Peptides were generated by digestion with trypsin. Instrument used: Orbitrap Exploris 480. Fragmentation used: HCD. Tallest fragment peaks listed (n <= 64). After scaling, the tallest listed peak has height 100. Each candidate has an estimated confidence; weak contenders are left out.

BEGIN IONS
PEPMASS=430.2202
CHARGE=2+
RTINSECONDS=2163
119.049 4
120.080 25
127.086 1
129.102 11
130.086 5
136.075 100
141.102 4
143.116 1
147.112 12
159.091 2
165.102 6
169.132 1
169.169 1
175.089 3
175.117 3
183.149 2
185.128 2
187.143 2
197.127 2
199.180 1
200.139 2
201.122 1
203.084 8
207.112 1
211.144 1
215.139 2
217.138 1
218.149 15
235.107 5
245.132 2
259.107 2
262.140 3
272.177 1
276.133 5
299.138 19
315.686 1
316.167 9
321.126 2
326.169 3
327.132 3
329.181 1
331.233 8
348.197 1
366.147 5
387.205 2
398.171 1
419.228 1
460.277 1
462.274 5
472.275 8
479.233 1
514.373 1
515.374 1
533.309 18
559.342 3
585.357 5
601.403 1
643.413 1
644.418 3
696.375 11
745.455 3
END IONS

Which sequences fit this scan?
YYAMLAK - high

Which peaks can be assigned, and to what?
129.102 = y1-18, 130.086 = y1-17, 136.075 = Imm-Y, 147.112 = y1, 175.089 = internal-AM-28, 185.128 = internal-LA, 200.139 = y2-18, 201.122 = y2-17, 203.084 = internal-AM, 207.112 = internal-YA-28, 217.138 = internal-ML-28, 218.149 = y2, 235.107 = internal-YA, 245.132 = internal-ML, 299.138 = a2, 316.167 = internal-AML, 327.132 = b2, 331.233 = y3, 366.147 = internal-YAM, 387.205 = internal-AMLA, 398.171 = b3, 462.274 = y4, 479.233 = internal-YAML, 533.309 = y5, 696.375 = y6

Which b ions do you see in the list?
b2 and b3.

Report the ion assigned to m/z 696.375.
m/z 696.375 is assigned as y6, that is, the last 6 residues (YAMLAK), charge 1+.